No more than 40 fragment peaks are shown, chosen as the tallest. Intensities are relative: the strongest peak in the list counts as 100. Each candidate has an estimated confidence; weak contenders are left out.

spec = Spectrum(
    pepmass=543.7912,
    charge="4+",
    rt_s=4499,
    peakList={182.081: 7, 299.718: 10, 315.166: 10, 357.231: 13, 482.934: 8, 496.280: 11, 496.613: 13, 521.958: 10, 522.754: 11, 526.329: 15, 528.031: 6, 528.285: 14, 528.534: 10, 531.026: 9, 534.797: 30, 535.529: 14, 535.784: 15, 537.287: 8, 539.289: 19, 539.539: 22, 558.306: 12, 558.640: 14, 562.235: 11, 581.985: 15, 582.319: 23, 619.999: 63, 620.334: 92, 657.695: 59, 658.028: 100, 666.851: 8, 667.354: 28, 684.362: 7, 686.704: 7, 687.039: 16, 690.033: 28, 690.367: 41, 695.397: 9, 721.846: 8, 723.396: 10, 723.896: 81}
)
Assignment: NSLNAWLPRYEDDLPKKL
How sure: 0.90
PTMs: none | Formula: C99H154N26O29 | Mass error: -0.8 ppm | Explained intensity: 56% | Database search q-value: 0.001 | From protein: Uncharacterized protein (CHLRE_11g467535v5, A8JF47) | Taxon: Chlamydomonas reinhardtii | Measured neutral mass: 2171.136 Da | Order not fixed by the main ion series: L7-D12, L14-L18
Labelled peaks:
299.718: y5(2+)
357.231: y6(2+)
496.280: y12(3+)
558.306: y13(3+)
581.985: y14(3+)
619.999: y15(3+)
657.695: y16(3+)
686.704: y17(3+)
315.166: b3
539.289: p-H2O(4+)
539.539: p-NH3(4+)
496.613: y12(3+) isotope
558.640: y13(3+) isotope
582.319: y14(3+) isotope
620.334: y15(3+) isotope
658.028: y16(3+) isotope
687.039: y17(3+) isotope

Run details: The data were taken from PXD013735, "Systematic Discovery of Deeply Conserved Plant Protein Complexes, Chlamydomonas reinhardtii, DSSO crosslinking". Biological source: Chlamydomonas reinhardtii. Conditions of this sample: run type: fraction series; strain: UTEX 90; material: whole-cell native extract; treatment: DSSO crosslinking (0.5 mM, 1 hour); extract: size exclusion chromatography fraction of native extract; fraction: SEC fraction 6. The protease here was chymotrypsin. The fragmentation method was CID, and the measurements were made on Orbitrap Fusion Lumos.